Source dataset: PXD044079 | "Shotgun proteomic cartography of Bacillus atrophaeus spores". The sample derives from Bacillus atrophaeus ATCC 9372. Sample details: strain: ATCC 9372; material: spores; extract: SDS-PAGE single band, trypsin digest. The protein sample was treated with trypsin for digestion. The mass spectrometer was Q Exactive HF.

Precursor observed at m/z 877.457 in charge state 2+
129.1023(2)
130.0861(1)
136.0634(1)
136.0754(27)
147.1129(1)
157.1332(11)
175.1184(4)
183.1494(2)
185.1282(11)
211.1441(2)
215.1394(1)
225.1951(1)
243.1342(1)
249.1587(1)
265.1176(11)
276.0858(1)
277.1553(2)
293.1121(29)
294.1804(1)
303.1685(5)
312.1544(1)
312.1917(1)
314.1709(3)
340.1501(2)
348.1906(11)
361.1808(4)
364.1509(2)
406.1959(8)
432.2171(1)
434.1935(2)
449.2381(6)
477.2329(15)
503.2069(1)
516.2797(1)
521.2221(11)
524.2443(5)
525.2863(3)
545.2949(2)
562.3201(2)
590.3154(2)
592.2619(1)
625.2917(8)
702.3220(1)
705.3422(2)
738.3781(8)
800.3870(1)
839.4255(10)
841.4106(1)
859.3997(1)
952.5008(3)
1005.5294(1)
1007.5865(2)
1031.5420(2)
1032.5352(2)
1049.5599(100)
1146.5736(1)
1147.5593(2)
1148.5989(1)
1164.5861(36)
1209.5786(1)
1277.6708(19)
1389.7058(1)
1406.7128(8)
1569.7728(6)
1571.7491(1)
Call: AIYELDPLTLTYGER, 0.99
Modifications: none | Formula: C80H124N18O26 | Source protein: Enoyl-CoA hydratase/3-hydroxyacyl-CoA dehydrogenase (BATR1942_14340, A0ABM5M0Z0) | Location: 311-325 | Precursor neutral mass: 1752.899 Da | Order not shown by the fragments: A1-I2, G13-E14
Peak assignments:
136.0754: Imm-Y
157.1332: a2
175.1184: y1
183.1494: int(PL-CO)
185.1282: b2
211.1441: int(PL)
215.1394: int(LT)
243.1342: int(EL)
249.1587: int(IY-CO)
265.1176: int(TY)
277.1553: int(IY)
293.1121: int(YE)
294.1804: int(PLT-H2O)
312.1917: int(PLT)
348.1906: b3
361.1808: y3
406.1959: int(IYE)
449.2381: a4
477.2329: b4
516.2797: y9-H2O(2+)
521.2221: int(YELD)
524.2443: y4
525.2863: y9(2+)
562.3201: a5
590.3154: b5
625.2917: y5
705.3422: b6
738.3781: y6
839.4255: y7
952.5008: y8
1031.5420: y9-H2O
1032.5352: y9-NH3
1049.5599: y9
1146.5736: y10-H2O
1147.5593: y10-NH3
1164.5861: y10
1277.6708: y11
1406.7128: y12
1569.7728: y13